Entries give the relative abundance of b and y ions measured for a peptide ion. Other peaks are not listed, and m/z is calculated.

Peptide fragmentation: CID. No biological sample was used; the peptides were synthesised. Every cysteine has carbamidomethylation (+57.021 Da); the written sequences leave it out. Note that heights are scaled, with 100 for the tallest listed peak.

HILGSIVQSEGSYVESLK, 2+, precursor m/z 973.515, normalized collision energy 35
347.229	13	y3
364.234	5	b3
421.256	4	b4
476.271	13	y4
506.253	1	y9^2+
508.288	10	b5
561.301	1	b11^2+
575.340	13	y5
613.799	1	y11^2+
621.372	28	b6
663.333	1	y12^2+
686.349	3	b13^2+
719.875	1	y13^2+
720.440	45	b7
735.883	4	b14^2+
738.403	15	y6
763.391	1	y14^2+
791.902	3	y15^2+
800.404	1	b15^2+
825.435	10	y7
843.920	2	b16^2+
848.444	51	y16^2+
848.499	51	b8
882.457	38	y8
900.462	6	b17^2+
935.531	17	b9
1011.499	21	y9
1064.573	27	b10
1098.531	68	y10
1121.595	7	b11
1208.627	20	b12
1226.590	48	y11
1325.658	93	y12
1371.690	11	b13
1438.742	21	y13
1470.759	21	b14
1525.774	11	y14
1582.796	41	y15
1599.801	15	b15
1686.833	6	b16
1695.880	100	y16
1799.917	6	b17
1808.964	4	y17

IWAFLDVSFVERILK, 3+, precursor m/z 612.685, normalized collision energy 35
187.144	1	y3^2+
260.197	1	y2
265.195	1	y4^2+
300.171	8	b2
371.208	2	b3
373.281	1	y3
379.250	1	y6^2+
496.300	1	y8^2+
518.276	2	b4
529.382	1	y4
545.835	2	y9^2+
603.348	15	y10^2+
631.360	1	b5
658.425	1	y5
659.890	2	y11^2+
732.388	1	b12^2+
733.424	15	y12^2+
746.387	1	b6
757.493	1	y6
768.943	100	y13^2+
788.930	2	b13^2+
845.456	1	b7
845.472	1	b14^2+
861.983	16	y14^2+
904.561	1	y7
932.488	1	b8
991.594	1	y8
1079.556	1	b9
1090.662	1	y9
1178.625	1	b10
1307.667	1	b11
1463.768	1	b12
1465.841	1	y12
1576.852	1	b13

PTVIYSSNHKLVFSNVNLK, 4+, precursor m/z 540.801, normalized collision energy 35
199.108	15	b2
237.158	1	y4^2+
260.197	6	y2
294.179	2	y5^2+
298.176	14	b3
337.695	8	y6^2+
374.240	14	y3
376.533	11	b10^3+
387.905	1	y10^3+
411.229	49	y7^2+
411.260	49	b4
414.228	6	b11^3+
447.250	26	b12^3+
460.764	7	y8^2+
471.605	11	y12^3+
473.308	35	y4
496.273	46	b13^3+
500.616	14	y13^3+
517.306	15	y9^2+
525.284	21	b14^3+
529.626	44	y14^3+
563.298	9	b15^3+
564.296	11	b10^2+
574.324	14	b5
581.353	12	y10^2+
583.981	42	y15^3+
587.351	47	y5
596.321	6	b16^3+
620.838	23	b11^2+
621.676	68	y16^3+
634.335	14	b17^3+
649.883	50	y11^2+
654.698	100	y17^3+
661.356	11	b6
670.372	34	b12^2+
674.383	81	y6
688.381	92	y18^3+
706.904	23	y12^2+
743.906	15	b13^2+
748.388	2	b7
750.420	17	y13^2+
787.422	8	b14^2+
793.936	28	y14^2+
821.452	51	y7
844.444	5	b15^2+
862.430	2	b8
875.468	55	y15^2+
893.978	5	b16^2+
920.520	6	y8
932.010	8	y16^2+
950.999	5	b17^2+
981.544	1	y17^2+
1007.541	1	b18^2+
1032.068	1	y18^2+
1033.604	5	y9
1127.584	1	b10
1161.699	1	y10
1298.758	1	y11
1339.737	1	b12

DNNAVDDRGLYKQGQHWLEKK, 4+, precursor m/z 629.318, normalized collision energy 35
230.077	11	b2
235.143	2	y5^3+
259.171	1	y4^2+
275.208	7	y2
344.120	6	b3
352.211	2	y5^2+
385.209	1	y9^3+
404.250	1	y3
415.157	10	b4
420.740	2	y6^2+
427.907	2	y10^3+
450.694	1	b8^2+
454.553	1	b12^3+
479.205	3	b9^2+
482.261	4	y11^3+
497.239	5	b13^3+
513.280	7	y8^2+
514.226	10	b5
517.334	6	y4
535.747	8	b10^2+
538.963	3	y13^3+
558.933	2	b15^3+
577.309	7	y9^2+
590.997	63	y14^3+
617.278	32	b11^2+
629.253	1	b6
629.339	1	y15^3+
641.357	4	y10^2+
666.645	5	b17^3+
667.682	37	y16^3+
681.326	5	b12^2+
700.704	83	y17^3+
703.414	6	y5
704.340	11	b18^3+
722.888	7	y11^2+
724.383	100	y18^3+
744.279	3	b7
745.355	5	b13^2+
747.354	28	b19^3+
762.398	45	y19^3+
773.866	8	b14^2+
779.430	6	y12^2+
790.052	40	b20^3+
800.412	4	y20^3+
837.895	3	b15^2+
840.473	3	y6
885.992	3	y14^2+
900.381	2	b8
906.425	5	b16^2+
943.505	2	y15^2+
957.402	1	b9
968.531	1	y7
999.464	2	b17^2+
1001.019	1	y16^2+
1025.553	1	y8
1050.553	1	y17^2+
1056.006	2	b18^2+
1070.486	4	b10
1120.528	1	b19^2+
1153.611	1	y9
1184.575	1	b20^2+
1233.549	1	b11
1361.644	1	b12

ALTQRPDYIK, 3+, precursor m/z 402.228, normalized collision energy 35
147.113	1	y1
185.128	5	b2
212.134	1	y3^2+
269.647	1	y4^2+
285.672	1	b5^2+
286.176	1	b3
318.174	1	y5^2+
391.711	1	b7^2+
396.224	100	y6^2+
414.235	1	b4
423.260	1	y3
460.253	3	y7^2+
473.243	1	b8^2+
510.777	34	y8^2+
529.785	1	b9^2+
538.287	1	y4
567.319	1	y9^2+
570.336	1	b5
635.340	1	y5
945.479	1	b8

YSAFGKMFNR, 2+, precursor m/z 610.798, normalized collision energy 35
175.119	2	y1
251.103	6	b2
289.162	5	y2
322.140	10	b3
348.187	2	y5^2+
376.697	8	y6^2+
393.186	1	b7^2+
436.230	23	y3
450.231	35	y7^2+
469.208	6	b4
485.750	81	y8^2+
526.230	4	b5
529.266	58	y9^2+
567.271	67	y4
654.325	6	b6
695.366	24	y5
752.387	100	y6
785.365	8	b7
899.456	41	y7
932.433	4	b8
970.493	19	y8
1046.476	5	b9
1057.525	4	y9

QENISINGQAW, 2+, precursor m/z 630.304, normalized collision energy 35
205.097	32	y1
258.108	2	b2
276.134	9	y2
372.151	3	b3
404.193	1	y3
485.235	4	b4
572.267	68	b5
575.257	3	y5
685.352	1	b6
688.341	100	y6
799.394	2	b7
856.416	1	b8
888.457	1	y8
984.474	13	b9
1002.500	4	y9
1055.512	91	b10
1131.543	1	y10

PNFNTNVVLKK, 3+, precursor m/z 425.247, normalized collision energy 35
147.113	4	y1
212.103	11	b2
244.184	11	y4^2+
275.208	5	y2
293.718	8	y5^2+
350.739	6	y6^2+
359.171	6	b3
388.292	43	y3
401.263	6	y7^2+
458.285	4	y8^2+
473.214	16	b4
487.360	100	y4
531.819	27	y9^2+
574.262	14	b5
586.429	32	y5
588.840	49	y10^2+
688.305	42	b6
700.472	5	y6
787.373	12	b7
801.519	1	y7
886.442	1	b8
915.562	1	y8
999.526	3	b9

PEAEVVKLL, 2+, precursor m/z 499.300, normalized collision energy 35
227.103	42	b2
245.186	28	y2
286.213	1	y5^2+
298.140	19	b3
373.281	33	y3
377.211	4	b7^2+
386.252	1	y7^2+
427.182	22	b4
433.753	100	b8^2+
450.774	1	y8^2+
472.349	23	y4
526.251	28	b5
571.418	17	y5
625.319	62	b6
700.460	16	y6
753.414	52	b7
771.497	67	y7
866.498	11	b8
900.540	10	y8